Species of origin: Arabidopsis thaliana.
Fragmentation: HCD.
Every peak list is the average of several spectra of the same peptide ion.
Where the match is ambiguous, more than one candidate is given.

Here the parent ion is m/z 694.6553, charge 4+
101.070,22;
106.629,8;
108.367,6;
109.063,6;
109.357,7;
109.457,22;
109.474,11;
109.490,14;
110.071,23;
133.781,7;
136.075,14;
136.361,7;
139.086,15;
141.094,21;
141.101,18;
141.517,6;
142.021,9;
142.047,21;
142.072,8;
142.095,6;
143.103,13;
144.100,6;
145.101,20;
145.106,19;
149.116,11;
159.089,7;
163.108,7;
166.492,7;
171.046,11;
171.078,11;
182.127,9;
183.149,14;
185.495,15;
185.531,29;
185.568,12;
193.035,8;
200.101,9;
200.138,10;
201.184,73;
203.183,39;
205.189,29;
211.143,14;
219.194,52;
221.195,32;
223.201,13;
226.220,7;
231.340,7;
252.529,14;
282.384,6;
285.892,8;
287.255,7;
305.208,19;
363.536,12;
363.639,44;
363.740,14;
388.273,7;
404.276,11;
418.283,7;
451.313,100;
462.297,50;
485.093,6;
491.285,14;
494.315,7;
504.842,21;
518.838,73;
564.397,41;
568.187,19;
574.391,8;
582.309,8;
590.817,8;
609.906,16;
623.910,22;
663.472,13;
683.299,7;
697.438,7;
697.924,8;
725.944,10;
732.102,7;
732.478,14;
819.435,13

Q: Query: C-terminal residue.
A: Lysine (K).

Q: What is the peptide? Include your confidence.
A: {"(+304.21)-WK(+304.21)LPLFGC(+57.02)TDSAQVLK(+304.21)": "very high, 99%"}

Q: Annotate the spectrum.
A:
y1+: 451.313
y2+: 564.397
y3+: 663.472
b1+: 491.285
b2++: 462.297
b3++: 518.838
b5++: 623.910
b6++: 697.438
b7++: 725.944
Imm-Q: 101.070
Imm-W: 159.089
cleaved tag: 305.208

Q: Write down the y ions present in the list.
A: y1, y2 and y3.

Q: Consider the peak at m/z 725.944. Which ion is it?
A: Assignment for m/z 725.944: b7++, i.e. the first 7 residues (WKLPLFG), charge 2+.